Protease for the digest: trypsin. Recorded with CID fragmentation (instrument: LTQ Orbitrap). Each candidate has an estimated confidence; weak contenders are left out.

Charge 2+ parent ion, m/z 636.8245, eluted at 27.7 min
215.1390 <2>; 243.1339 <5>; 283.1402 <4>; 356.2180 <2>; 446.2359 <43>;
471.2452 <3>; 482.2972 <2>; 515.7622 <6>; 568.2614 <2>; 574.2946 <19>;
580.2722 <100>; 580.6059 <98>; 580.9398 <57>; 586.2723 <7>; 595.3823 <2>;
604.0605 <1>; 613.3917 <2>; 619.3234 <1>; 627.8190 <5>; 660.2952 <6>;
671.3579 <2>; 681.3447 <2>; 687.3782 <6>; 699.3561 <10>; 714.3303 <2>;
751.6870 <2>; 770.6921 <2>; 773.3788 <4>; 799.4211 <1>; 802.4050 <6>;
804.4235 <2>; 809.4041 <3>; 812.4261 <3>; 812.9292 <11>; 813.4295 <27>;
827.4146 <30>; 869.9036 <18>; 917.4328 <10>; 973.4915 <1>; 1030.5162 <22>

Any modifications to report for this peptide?
No modifications to list.

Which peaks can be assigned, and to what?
{"446.24": "y4", "574.29": "y5", "687.38": "y6", "802.41": "y7", "917.43": "y8", "1030.52": "y9", "515.76": "y9++", "243.13": "b2", "356.22": "b3", "471.25": "b4", "586.27": "b5", "699.36": "b6", "827.41": "b7", "568.26": "b5-H2O", "681.34": "b6-H2O", "809.40": "b7-H2O", "215.14": "a2", "671.36": "a6", "799.42": "a7", "627.82": "precursor-H2O++"}

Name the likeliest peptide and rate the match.
IELDDIQPSSR
Conf.: 0.99
Alternative assignments: n/a

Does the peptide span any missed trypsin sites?
It has none.

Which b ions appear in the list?
b2, b3, b4, b5, b6 and b7.

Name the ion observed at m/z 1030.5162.
It is y9 at m/z 1030.5162: the last 9 residues (LDDIQPSSR), charge 1+.